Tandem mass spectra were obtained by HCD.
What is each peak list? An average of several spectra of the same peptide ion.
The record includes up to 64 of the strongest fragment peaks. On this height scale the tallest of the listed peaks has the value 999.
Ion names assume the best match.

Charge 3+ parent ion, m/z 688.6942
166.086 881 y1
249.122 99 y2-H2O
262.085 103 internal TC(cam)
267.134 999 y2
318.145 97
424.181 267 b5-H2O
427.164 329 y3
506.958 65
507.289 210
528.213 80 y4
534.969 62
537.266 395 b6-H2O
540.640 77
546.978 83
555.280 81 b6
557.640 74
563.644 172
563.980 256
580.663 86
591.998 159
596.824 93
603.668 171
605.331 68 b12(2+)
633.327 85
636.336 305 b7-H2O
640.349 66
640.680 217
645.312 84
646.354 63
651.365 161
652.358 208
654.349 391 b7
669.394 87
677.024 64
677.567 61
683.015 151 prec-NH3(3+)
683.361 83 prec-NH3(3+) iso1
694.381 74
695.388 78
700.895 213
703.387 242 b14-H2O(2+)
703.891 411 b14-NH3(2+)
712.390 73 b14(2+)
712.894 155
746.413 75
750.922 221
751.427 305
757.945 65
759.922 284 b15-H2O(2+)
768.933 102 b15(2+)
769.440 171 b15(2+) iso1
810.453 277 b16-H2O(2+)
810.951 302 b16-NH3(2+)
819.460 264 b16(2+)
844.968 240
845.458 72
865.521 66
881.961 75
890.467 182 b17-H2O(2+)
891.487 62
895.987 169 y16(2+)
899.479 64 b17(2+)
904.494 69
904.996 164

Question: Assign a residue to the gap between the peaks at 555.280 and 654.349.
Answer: Peak-to-peak difference 99.069; matches valine (V), residue mass 99.068.

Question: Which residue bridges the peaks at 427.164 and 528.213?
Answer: Spacing 101.049 -> threonine (T), residue mass 101.048.

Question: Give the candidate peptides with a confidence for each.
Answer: ESGPALVKPTQTLTLTC(cam)TF (confidence 0.99)

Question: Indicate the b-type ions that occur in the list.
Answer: b6, b7, b12, b14, b15, b16 and b17.

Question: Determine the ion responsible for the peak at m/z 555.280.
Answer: The ion at m/z 555.280 is b6, corresponding to the first 6 residues (ESGPAL), charge 1+.

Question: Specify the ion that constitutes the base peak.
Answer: m/z: 267.134 | Ion: y2 | Description: the last 2 residues (TF), charge 1+